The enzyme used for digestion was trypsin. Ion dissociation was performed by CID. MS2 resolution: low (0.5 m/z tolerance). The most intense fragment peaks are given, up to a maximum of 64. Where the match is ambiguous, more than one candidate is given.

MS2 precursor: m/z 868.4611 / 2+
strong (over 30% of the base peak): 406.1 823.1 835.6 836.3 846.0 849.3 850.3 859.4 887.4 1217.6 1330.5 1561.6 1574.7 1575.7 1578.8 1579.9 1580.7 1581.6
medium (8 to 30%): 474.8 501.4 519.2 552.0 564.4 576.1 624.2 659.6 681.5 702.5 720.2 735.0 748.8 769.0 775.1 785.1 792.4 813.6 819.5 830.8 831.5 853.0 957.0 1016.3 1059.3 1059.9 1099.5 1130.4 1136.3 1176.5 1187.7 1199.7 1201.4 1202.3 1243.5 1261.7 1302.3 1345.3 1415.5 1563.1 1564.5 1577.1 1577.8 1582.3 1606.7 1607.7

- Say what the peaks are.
  576.1 y5
887.4 y8 +PLT
1016.3 y9 +E
1130.4 y10 +N
1217.6 y11 +S
1330.5 y12 +I
406.1 b1 +[+304.2054]-T
519.2 b2 +I
720.2 b4 +SN
849.3 b5 +E
1059.3 b7 +PL
1261.7 b9 +TT
1561.6 b12 +GNE
831.5 b5-H2O
1243.5 b9-H2O
1415.5 b11-NH3
859.4 precursor-H2O²⁺
850.3 b5 iso1

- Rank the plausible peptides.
  [+304.2054]-TISNEPLTTGNER
Assignment confidence: confident

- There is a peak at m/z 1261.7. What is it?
  The m/z 1261.7 peak is b9, meaning the first 9 residues (TISNEPLTT), charge 1+.

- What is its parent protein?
  Small ribosomal subunit protein mS43 (MRP1, P10662), residues 125 to 137.